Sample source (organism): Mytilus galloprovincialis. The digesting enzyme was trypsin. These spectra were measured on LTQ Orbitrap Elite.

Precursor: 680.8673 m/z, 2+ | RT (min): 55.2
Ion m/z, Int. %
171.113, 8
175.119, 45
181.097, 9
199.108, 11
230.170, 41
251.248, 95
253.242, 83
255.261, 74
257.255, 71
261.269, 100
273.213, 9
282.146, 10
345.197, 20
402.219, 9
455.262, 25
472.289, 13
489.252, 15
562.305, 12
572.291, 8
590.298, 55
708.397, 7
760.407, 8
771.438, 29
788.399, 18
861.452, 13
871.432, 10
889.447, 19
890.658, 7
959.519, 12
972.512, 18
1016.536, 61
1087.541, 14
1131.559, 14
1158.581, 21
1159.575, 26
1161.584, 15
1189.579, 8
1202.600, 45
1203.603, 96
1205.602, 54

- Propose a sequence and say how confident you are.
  {"[TMT6plex]-DGSTPTTPTVR": 0.99}

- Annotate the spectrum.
  y1 = 175.119; y4 = 472.289; y7 = 771.438; y9 = 959.519; y10 = 1016.536; b1 = 345.197; b2 = 402.219; b3 = 489.252; b4 = 590.298; b6 = 788.399; b7 = 889.447; b9 = 1087.541; y4-17 = 455.262; b4-18 = 572.291; b7-18 = 871.432; a4 = 562.305; a6 = 760.407; a7 = 861.452; tag ion = 230.170

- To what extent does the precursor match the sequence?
  The calculated value is m/z 680.8671, and the resulting error is +0.3 ppm.